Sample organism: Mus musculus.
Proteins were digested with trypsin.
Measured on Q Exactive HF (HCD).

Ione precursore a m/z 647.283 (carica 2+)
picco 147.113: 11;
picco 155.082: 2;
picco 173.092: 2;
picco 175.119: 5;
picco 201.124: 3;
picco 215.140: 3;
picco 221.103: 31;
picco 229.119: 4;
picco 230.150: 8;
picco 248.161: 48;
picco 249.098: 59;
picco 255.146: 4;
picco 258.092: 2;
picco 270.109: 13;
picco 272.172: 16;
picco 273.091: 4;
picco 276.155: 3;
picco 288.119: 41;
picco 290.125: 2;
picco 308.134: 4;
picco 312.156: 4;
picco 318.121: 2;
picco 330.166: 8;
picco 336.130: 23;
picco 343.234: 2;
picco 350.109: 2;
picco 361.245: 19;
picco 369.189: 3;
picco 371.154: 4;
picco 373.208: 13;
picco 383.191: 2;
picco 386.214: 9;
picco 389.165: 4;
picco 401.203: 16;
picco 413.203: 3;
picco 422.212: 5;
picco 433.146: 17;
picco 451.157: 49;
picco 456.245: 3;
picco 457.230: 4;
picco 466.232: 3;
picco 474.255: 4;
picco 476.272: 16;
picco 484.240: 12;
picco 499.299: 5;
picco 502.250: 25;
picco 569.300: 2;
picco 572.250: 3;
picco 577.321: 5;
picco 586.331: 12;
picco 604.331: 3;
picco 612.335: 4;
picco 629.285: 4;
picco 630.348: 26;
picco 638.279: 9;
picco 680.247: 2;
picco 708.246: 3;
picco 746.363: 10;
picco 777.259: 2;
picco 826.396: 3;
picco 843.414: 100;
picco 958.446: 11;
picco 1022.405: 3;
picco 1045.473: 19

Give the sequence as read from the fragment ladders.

Neutral precursor mass: 1292.551 Da, from m/z 647.283 at charge 2+.

y series, reading in from the C-terminus, initial value water plus a proton (19.018):
y1 175.119: +156.101 = R
y2 272.172: +97.053 = P
y3 386.214: +114.042 = N
y4 499.299: +113.085 = L/I
y5 586.331: +87.032 = S
y6 746.363: +160.032 = C(+57.02)
y7 843.414: +97.051 = P
y8 958.446: +115.032 = D
y9 1045.473: +87.027 = S
From the final y ion to the full peptide (MH+): 248.09 = a gap that could be M(+15.99) + T

From the N-terminus, the b series, with one proton (1.007) as its origin:
b2 249.098: +248.091 = a gap that could be M(+15.99) + T
b3 336.130: +87.032 = S
b4 451.157: +115.027 = D
b6 708.246: +257.089 = a gap that could be C(+57.02) + P, or E + Q
b ion 1022.405: +314.159 = a gap that could be K + W
Subtracting water and the last b ion from MH+: 253.14 = a gap that could be P + R

Putting the steps together: <gap 248.091>SDPC(+57.02)SLNPR. This is not a full sequence. Each L may be isoleucine.

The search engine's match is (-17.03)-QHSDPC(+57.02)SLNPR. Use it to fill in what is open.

248.091 Da is (-17.03)-QH, whose residues add up to 248.091.
Its calculated mass is 1292.557 Da, and the precursor gives 1292.551.

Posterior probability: 0.99
Annotated peaks:
* 175.119 = y1
* 272.172 = y2
* 386.214 = y3
* 499.299 = y4
* 586.331 = y5
* 746.363 = y6
* 843.414 = y7
* 422.212 = y7 2+
* 958.446 = y8
* 1045.473 = y9
* 249.098 = b2
* 336.130 = b3
* 451.157 = b4
* 708.246 = b6
* 1022.405 = b9
* 255.146 = y2-NH3
* 369.189 = y3-NH3
* 569.300 = y5-NH3
* 826.396 = y7-NH3
* 413.203 = y7-H2O 2+
* 318.121 = b3-H2O
* 433.146 = b4-H2O
* 777.259 = b7-H2O
* 221.103 = a2
* 308.134 = a3
* 680.247 = a6
* 638.279 = p-H2O 2+
* 201.124 = internal SL
* 258.092 = internal PC(+57.02)
* 572.250 = internal PC(+57.02)SLN